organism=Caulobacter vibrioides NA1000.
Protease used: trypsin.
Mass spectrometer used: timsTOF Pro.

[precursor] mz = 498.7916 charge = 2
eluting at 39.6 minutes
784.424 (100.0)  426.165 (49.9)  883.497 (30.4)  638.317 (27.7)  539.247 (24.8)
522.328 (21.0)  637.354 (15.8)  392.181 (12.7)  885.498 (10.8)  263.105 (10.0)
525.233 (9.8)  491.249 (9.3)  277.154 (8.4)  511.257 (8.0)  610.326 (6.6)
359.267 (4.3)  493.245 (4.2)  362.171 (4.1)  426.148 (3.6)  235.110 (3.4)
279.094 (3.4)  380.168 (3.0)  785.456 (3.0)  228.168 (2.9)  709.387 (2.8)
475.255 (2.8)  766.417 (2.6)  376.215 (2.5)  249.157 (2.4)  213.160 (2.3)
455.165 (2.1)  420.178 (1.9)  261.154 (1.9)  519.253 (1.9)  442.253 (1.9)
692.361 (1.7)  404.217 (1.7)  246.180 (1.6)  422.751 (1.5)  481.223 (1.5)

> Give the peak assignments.
b2 213.16 | y2 246.18 | internal FD 263.11 | internal YL 277.15 | y3 359.27 | internal VFD 362.17 | internal DYL 392.18 | internal FDY 426.17 | y7++ 442.25 | b4 475.26 | internal DYLV 491.25 | y4 522.33 | internal VFDY 525.23 | internal FDYL 539.25 | a5 610.33 | y5 637.35 | b5 638.32 | y6-H2O 766.42 | y6 784.42 | y7 883.50

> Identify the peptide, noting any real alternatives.
IVFDYLVK [almost certain, 99%]